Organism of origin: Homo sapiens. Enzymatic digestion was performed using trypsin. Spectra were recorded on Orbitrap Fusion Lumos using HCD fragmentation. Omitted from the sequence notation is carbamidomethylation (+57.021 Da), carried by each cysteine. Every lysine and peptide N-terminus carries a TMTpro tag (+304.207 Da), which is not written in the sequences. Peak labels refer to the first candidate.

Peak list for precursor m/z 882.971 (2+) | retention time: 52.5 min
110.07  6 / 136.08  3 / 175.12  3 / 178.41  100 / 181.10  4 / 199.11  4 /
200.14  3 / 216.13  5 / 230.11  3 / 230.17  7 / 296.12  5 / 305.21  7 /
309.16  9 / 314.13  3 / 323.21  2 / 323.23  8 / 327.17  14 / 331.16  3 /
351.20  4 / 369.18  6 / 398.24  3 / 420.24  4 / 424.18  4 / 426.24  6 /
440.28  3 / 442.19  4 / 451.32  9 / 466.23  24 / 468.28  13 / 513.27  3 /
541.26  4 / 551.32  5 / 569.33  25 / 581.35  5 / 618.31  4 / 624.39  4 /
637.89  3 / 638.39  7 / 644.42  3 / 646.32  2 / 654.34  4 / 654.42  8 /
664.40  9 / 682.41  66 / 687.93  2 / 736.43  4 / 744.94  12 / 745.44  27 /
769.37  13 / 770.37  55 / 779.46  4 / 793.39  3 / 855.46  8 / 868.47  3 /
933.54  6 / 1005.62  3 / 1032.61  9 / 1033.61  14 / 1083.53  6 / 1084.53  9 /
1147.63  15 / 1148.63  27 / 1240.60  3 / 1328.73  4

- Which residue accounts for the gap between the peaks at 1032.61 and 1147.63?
  That is a gap of 115.02, so it matches aspartate (D) (residue mass 115.03).

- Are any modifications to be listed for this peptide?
  None to report.

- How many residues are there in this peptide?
  Peptide length = 14 residues.

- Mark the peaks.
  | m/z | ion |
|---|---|
| 136.08 | imm Y |
| 296.12 | internal-DPT-H2O |
| 305.21 | intact tag |
| 309.16 | internal-PTQ-H2O |
| 314.13 | internal-DPT |
| 327.17 | internal-PTQ |
| 351.20 | internal-PPGV |
| 369.18 | internal-PGVD |
| 426.24 | internal-PTQV |
| 440.28 | a1 |
| 442.19 | internal-DPTQ |
| 466.23 | internal-PPGVD |
| 468.28 | b1 |
| 513.27 | internal-PTQVS |
| 551.32 | b2-H2O |
| 569.33 | b2 |
| 618.31 | y6 |
| 654.42 | a3 |
| 664.40 | b3-H2O |
| 682.41 | b3 |
| 779.46 | b4 |
| 933.54 | b6 |
| 1032.61 | b7 |
| 1083.53 | y11 |
| 1147.63 | b8 |

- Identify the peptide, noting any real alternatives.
  YTLPPGVDPTQVSS
Assignment confidence: 0.99

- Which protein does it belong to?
  Heat shock protein beta-1 (HSPB1, P04792), residues 142 to 155.

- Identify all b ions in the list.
  b1, b2, b3, b4, b6, b7 and b8.